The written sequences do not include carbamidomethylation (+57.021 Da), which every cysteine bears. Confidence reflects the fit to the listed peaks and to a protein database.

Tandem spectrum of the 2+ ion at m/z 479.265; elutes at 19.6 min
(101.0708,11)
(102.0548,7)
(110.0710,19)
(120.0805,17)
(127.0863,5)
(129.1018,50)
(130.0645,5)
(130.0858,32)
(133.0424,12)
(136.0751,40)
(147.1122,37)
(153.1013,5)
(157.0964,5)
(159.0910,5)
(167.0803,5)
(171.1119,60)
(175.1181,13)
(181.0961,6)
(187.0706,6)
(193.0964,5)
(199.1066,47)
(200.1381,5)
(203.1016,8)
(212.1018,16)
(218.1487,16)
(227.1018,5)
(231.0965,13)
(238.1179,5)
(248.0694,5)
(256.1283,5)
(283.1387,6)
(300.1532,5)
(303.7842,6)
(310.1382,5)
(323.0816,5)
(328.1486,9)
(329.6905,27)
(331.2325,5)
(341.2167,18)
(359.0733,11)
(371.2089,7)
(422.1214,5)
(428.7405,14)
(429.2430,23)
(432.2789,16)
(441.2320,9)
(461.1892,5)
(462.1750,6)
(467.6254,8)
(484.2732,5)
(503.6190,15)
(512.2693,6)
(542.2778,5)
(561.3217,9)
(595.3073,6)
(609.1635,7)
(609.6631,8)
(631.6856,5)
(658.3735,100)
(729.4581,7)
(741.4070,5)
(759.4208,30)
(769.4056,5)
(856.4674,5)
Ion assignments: y1 (147.11), y2 (218.15), y3 (331.23), y4 (432.28), y5 (561.32), y6 (658.37), y6(2+) (329.69), y7 (759.42), y8 (856.47), y8(2+) (428.74), b2 (199.11), b3 (300.15), y1-H2O (129.10), y1-NH3 (130.09), y2-H2O (200.14), y7-H2O (741.41), y7-H2O(2+) (371.21), b2-H2O (181.10), a2 (171.11), internal-ET-CO (203.10), internal-PE (227.10), internal-ET (231.10), internal-TPE-H2O (310.14), internal-TPE (328.15), internal-PETL (441.23), internal-PETLA (512.27), Imm-E (102.05)
Potential peptides:
  TPTPETLAK	near certain
Theoretical neutral mass: 956.5179 Da; Backbone bonds with an ion: 8 of 8; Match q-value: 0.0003

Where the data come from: This sample is of Actinia fragacea origin. The protease used was trypsin. The peptide ions were fragmented by HCD; the mass spectrometer was Q Exactive HF.